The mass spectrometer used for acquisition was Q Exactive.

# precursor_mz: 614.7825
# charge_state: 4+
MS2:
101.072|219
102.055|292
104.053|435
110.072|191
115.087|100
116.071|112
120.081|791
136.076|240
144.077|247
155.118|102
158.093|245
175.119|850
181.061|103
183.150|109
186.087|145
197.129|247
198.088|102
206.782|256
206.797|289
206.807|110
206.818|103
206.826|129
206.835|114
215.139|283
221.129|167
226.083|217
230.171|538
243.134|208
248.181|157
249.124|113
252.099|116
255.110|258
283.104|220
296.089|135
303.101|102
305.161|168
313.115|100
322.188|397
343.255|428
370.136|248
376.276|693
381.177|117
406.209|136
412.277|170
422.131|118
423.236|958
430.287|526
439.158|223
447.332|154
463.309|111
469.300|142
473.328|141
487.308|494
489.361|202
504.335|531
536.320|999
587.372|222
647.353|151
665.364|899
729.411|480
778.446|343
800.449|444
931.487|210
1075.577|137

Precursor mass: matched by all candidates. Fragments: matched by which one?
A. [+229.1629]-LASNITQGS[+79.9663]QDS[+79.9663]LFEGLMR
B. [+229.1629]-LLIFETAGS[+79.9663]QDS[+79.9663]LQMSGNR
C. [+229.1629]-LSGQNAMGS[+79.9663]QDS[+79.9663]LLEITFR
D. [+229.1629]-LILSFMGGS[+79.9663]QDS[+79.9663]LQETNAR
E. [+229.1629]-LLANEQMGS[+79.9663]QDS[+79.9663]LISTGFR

C, that is, [+229.1629]-LSGQNAMGS[+79.9663]QDS[+79.9663]LLEITFR. b and y ions with a match: 2 for A, 2 for B, 12 for C, 2 for D and 3 for E.

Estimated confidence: confident
What each peak is: y4 = 536.320, y3 = 423.236, y5 = 665.364, y1 = 175.119, immonium F = 120.081, intact tag = 230.171, b2 = 430.287, b3 = 487.308, b5 = 729.411, b6 = 800.449, immonium M = 104.053, b1 = 343.255, y2 = 322.188, y6 = 778.446, immonium E = 102.055, internal IT = 215.139, internal IT-H2O = 197.129, y1-NH3 = 158.093, immonium Q = 101.072, b7 = 931.487, internal LE = 243.134, b2-H2O = 412.277, y2-NH3 = 305.161, internal TF-CO = 221.129, y5-H2O = 647.353, internal GQ = 186.087, b3-H2O = 469.300, y9-H3PO4 = 1075.577, y3-NH3 = 406.209, internal TF = 249.124